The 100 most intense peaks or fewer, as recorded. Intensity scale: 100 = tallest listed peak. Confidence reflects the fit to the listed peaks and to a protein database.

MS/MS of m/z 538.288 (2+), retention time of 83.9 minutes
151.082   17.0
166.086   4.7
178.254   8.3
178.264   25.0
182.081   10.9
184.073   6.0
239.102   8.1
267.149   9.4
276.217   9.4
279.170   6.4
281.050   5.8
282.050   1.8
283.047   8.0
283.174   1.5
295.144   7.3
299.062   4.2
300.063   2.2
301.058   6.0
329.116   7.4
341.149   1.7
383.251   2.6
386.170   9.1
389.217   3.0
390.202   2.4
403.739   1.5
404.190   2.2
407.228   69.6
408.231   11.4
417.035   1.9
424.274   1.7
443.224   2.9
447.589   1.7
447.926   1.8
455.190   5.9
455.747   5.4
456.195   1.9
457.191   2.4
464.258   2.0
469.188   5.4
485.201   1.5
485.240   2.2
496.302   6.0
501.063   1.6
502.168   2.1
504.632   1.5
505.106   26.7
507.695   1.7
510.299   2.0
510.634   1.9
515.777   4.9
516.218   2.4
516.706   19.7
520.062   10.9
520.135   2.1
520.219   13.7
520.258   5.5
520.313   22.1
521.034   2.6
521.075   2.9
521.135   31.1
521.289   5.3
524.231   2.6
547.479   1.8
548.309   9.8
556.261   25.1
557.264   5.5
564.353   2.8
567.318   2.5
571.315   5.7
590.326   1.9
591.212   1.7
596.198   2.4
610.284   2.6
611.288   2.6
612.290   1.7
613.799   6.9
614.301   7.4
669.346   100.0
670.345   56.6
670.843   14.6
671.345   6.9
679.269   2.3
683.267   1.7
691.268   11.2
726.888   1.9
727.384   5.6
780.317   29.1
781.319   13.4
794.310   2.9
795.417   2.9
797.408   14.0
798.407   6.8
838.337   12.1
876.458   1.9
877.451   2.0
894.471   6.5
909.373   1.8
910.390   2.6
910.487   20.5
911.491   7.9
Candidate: TEPEVLQIF (firm)
Mods: none; Elemental formula: C50H78N10O16; Calculated mass: 1074.5597 Da; Share of listed intensity explained: 42%; Backbone bonds with an ion: 5 of 8; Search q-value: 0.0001; Neutral mass: 1074.561 Da; Residues whose order the peaks leave open: T1-E4
Fragment annotation: 669.346: b6 | 407.228: y3 | 670.345: b6+i | 556.261: b5 | 520.313: y4 | 910.487: b8 | 797.408: b7 | 408.231: y3+i | 911.491: b8+i | 671.345: b6+2i | 798.407: b7+i | 279.170: y2 | 557.264: b5+i | 166.086: y1 | 389.217: y3-18 | 457.191: b4 | 390.202: y3-17

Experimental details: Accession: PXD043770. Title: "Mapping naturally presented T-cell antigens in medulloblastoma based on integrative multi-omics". Taxon: Homo sapiens. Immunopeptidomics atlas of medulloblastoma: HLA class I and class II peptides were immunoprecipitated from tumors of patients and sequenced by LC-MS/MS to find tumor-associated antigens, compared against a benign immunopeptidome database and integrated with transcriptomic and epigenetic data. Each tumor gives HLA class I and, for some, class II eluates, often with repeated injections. Conditions of this sample: material: brain tumor tissue; clinical group: medulloblastoma; extract: HLA class I immunoprecipitation (W6/32). Digestion: none; peptides measured without protease treatment. The instrument in this experiment was Orbitrap Fusion Lumos; ions were fragmented by CID.